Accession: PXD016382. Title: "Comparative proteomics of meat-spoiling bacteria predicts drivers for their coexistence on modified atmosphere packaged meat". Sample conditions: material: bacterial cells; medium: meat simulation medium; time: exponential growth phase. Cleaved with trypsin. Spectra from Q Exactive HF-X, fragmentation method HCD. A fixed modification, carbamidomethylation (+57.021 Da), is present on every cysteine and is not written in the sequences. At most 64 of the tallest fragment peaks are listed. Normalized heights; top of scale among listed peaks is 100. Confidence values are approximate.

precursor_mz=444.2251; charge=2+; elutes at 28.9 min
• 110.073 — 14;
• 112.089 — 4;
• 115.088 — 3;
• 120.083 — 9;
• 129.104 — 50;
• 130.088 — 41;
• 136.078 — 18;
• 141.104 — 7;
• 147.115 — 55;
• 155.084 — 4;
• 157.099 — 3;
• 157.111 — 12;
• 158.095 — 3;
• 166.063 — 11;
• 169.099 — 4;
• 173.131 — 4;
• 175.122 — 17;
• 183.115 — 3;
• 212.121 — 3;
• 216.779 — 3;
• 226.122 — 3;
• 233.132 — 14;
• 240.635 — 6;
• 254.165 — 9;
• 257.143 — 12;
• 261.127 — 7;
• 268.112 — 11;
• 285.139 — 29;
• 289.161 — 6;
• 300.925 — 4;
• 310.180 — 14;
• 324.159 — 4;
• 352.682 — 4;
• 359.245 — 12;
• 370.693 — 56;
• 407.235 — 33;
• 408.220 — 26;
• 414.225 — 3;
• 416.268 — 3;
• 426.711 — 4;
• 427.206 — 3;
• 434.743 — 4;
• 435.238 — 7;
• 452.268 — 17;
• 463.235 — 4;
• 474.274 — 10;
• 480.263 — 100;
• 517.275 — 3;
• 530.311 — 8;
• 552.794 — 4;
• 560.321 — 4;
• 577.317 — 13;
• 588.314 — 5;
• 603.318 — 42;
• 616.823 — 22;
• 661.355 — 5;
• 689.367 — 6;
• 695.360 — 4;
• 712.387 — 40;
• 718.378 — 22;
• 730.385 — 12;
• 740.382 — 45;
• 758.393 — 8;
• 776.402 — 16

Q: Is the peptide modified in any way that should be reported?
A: The answer is no.

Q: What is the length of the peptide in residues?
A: 7 residues.

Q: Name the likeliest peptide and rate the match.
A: FHEDALR - fairly confident

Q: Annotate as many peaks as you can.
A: 110.073 [Imm-H], 112.089 [Imm-R-NH3], 120.083 [Imm-F], 157.111 [y1-H2O], 158.095 [y1-NH3], 175.122 [y1], 257.143 [a2], 285.139 [b2], 359.245 [y3], 370.693 [y6++], 474.274 [y4], 603.318 [y5], 740.382 [y6]

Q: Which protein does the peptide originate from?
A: CCA-adding enzyme (cca, A0A7Z8G4R5, Carnobacterium divergens), residues 154 to 160 (shared; other genes: 1).